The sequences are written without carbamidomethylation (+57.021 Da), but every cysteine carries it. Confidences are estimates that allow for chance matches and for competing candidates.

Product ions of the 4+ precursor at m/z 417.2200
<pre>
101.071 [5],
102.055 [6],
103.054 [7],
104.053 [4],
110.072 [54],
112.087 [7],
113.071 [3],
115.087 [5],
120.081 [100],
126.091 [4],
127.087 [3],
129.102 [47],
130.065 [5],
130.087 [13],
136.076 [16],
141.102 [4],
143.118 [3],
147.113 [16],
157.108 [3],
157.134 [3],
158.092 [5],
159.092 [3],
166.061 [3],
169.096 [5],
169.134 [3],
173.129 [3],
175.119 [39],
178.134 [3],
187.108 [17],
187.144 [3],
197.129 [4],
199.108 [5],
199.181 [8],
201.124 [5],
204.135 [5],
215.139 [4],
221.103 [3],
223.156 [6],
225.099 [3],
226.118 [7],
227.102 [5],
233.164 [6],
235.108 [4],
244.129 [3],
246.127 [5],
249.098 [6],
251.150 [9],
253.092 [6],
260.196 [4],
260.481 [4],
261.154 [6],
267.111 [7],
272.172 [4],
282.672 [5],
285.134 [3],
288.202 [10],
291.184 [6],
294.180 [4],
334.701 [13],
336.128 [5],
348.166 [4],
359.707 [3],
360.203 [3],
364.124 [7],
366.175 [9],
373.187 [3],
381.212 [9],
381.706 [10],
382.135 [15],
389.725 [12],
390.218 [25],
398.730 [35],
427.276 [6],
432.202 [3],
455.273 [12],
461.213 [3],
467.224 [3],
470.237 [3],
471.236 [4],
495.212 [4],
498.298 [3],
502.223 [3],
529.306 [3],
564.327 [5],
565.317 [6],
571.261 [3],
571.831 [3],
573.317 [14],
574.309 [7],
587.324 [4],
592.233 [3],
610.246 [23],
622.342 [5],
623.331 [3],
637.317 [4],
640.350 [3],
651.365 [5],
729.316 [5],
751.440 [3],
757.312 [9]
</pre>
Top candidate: DEHLDFIQSHLRR - 90%
Molecular formula: C72H112N24O22 | Calculated mass: 1664.8383 Da | Intensity explained: 52% | Backbone bonds with an ion: 7 of 12 | From protein: Cytoplasmic dynein 1 light intermediate chain 2 (DYNC1LI2, O43237) | Species: Homo sapiens | Precursor neutral mass: 1664.851 Da | Residues the ladder does not order: D1-H3, L4-D5, H10-R12
Fragment annotation:
Q immonium: 101.071
E immonium: 102.055
H immonium: 110.072
R-NH3 immonium: 112.087
F immonium: 120.081
y1-H2O+: 157.108
y1-NH3+: 158.092
y1+: 175.119
int. HL-CO: 223.156
int. SH: 225.099
int. EH-H2O: 249.098
int. HL: 251.150
int. EH: 267.111
y4-NH3++: 282.672
y4++: 291.184
y5++: 334.701
b3-H2O+: 364.124
int. HLD: 366.175
b3+: 382.135
y6-H2O++: 389.725
y6-NH3++: 390.218
y6++: 398.730
y3-NH3+: 427.276
y7++: 455.273
b5-H2O+: 592.233
b5+: 610.246
y5-NH3+: 651.365
a6+: 729.316
b6+: 757.312

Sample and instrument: The sample originates from Homo sapiens. Sample conditions: material: primary fibroblasts; treatment: untreated control; extract: cytoplasmic fraction; method: LC-MS/MS data-dependent, Q Exactive, label-free. The sample was digested using trypsin. Peptides were fragmented with HCD.